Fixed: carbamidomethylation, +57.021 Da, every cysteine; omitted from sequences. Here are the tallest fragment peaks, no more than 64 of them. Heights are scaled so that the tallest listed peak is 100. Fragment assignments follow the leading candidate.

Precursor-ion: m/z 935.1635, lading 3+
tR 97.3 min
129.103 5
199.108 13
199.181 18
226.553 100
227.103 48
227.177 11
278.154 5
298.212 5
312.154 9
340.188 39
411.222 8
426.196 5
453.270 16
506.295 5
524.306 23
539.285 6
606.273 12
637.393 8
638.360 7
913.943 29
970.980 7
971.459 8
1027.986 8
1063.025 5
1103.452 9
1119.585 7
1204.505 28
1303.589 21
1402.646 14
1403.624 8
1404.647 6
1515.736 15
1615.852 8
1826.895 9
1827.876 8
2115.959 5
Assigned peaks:
y2 +MK 278.154
y5 +PCA 606.273
y10 1103.452
y11 +T 1204.505
y12 +V 1303.589
y13 +V 1402.646
y14 +L 1515.736
y17 +PDV 1826.895
y17 2+ 913.943
y18 2+ +N 970.980
y20 2+ +AL 1063.025
y21 2+ +L 1119.585
b2 +II 227.177
b4 +PE 453.270
y1-H2O 129.103
a2 199.181
internal ILA 298.212
internal PDV 312.154
internal IPE 340.188
internal NPDV 426.196
internal PEILA 524.306
internal PEILAL 637.393
Assignment: IIPEILALNPDVLVVTGDHSTPCAMK 99%
Calculated mass: 2802.4660 Da; Precursor error: +1.0 ppm; Bond coverage: 13 of 25; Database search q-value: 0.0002; From protein: Probable 2,3-bisphosphoglycerate-independent phosphoglycerate mutase (apgM, A0A1M7T5P0); Protein positions: 320-345; Organism: Fervidobacterium gondwanense; Precursor neutral mass: 2802.469 Da; Stretches of unproven order: P3-E4, A7-L8, P10-V12, G17-T21, P22-A24, M25-K26

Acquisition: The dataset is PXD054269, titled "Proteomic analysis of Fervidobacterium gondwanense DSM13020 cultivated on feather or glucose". The sample was taken from Fervidobacterium gondwanense DSM 13020. Recorded for this sample: strain: DSM 13020; genome: CP126501. Digested with trypsin. The peptides were measured on Orbitrap Exploris 480.